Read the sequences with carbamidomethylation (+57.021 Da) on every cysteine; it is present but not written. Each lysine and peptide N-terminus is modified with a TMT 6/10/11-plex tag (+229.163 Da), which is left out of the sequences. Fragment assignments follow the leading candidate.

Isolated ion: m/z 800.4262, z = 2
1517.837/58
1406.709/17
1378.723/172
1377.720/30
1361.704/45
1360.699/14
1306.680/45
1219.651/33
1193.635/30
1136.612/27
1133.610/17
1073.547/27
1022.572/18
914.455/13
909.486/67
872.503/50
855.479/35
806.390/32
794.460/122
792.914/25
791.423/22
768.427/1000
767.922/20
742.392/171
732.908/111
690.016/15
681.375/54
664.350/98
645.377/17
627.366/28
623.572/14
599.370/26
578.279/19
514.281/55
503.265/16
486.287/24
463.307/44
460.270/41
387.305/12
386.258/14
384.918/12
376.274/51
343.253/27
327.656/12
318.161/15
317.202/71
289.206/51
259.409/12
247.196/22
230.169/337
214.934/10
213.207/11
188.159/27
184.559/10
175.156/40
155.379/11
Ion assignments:
y1 +K 376.274
y2 +S 463.307
y3 +W(diox) 681.375
y4 +L 794.460
y5 +D 909.486
y6 +I 1022.572
y7 +N 1136.612
b1 +S 317.202
b3 +M(ox)N 578.279
b5 +ID 806.390
y3-NH3 664.350
y8-CH4SO 1219.651
b3-CH4SO 514.281
b4-CH4SO 627.366
b5-CH4SO 742.392
b6-CH4SO 855.479
b7-CH4SO 1073.547
a1 289.206
parent-CH4SO²⁺ 768.427
parent-H2O²⁺ 791.423
intact tag 230.169
Peptide: SM(ox)NIDLW(diox)SK
Confidence: 0.90
Elemental formula: C64[13C]8H116N14[15N]2O22S; Calculated mass: 1598.8380 Da; Cleavages seen: 8 of 8; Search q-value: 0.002; From protein: Leucine-rich PPR motif-containing protein, mitochondrial (Lrpprc, Q6PB66); Protein positions: 550-558; Species: Mus musculus; Order not fixed by the main ion series: none

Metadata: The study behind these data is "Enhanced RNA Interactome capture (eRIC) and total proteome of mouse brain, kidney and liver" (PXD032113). Sample source (organism): Mus musculus. Digestion protease: trypsin. Spectra from Orbitrap Fusion Lumos.